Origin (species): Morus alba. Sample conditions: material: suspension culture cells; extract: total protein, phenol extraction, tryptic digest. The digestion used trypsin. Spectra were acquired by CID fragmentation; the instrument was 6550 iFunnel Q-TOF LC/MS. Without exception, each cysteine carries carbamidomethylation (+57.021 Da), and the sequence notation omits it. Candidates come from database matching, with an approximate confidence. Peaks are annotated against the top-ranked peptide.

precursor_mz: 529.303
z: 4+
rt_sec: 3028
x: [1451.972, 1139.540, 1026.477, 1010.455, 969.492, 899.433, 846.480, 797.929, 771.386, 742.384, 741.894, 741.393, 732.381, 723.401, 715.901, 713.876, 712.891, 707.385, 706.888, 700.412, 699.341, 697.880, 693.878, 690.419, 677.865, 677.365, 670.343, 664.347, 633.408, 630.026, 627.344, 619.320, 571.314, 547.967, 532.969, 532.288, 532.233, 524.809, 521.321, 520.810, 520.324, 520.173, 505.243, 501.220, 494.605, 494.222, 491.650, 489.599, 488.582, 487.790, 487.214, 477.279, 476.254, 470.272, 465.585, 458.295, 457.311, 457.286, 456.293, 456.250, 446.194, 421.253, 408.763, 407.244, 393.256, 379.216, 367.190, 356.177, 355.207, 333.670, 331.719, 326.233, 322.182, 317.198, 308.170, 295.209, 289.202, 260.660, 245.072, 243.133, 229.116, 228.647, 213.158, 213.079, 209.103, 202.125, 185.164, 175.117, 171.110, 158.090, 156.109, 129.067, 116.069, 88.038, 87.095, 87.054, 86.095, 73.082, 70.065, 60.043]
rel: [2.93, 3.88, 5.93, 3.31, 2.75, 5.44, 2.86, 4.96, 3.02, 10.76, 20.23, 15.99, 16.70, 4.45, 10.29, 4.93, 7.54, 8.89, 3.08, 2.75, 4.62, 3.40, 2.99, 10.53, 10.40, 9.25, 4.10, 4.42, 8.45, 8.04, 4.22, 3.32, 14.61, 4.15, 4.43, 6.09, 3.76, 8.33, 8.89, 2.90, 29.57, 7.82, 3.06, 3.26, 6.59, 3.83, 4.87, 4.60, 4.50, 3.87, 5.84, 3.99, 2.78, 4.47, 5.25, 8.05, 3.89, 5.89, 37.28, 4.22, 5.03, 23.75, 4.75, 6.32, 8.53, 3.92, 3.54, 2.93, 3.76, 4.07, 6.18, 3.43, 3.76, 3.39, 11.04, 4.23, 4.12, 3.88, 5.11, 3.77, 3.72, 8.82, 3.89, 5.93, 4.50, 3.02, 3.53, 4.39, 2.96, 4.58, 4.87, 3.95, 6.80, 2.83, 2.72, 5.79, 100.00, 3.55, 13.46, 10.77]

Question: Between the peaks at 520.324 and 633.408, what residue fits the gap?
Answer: Subtraction gives 113.084, which matches the residue mass of leucine or isoleucine (L/I) (113.084).

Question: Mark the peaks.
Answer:
ion	m/z
y1 +R	175.12
y4 +PAL	456.29
y4(2+)	228.65
y5 +D	571.31
y12(2+)	677.37
y13(2+) +A	712.89
y14(2+) +G	741.39
y14(3+)	494.61
y15(2+) +I	797.93
y15(3+)	532.29
y18(4+) +VIV	477.28
b2 +AH	209.10
b3 +V	308.17
b4 +I	421.25
b5 +V	520.32
b6 +I	633.41
b7 +G	690.42
b14(2+)	715.90
y1-NH3	158.09
y14-H2O(2+)	732.38
b4-H2O(2+)	202.13
b14-H2O(2+)	706.89
b14-NH3(2+)	707.39
precursor-H2O(4+)	524.81
internal GA	129.07
internal VI-CO	185.16
internal VI	213.16
internal ID	229.12
immonium S	60.04
immonium P	70.07
immonium L/I	86.10
immonium N	87.05
immonium D	88.04
y12(2+) 13C	677.87
y14(2+) 13C	741.89

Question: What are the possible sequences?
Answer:
- AHVIVIGATNRPNSIDPALR	high, 99%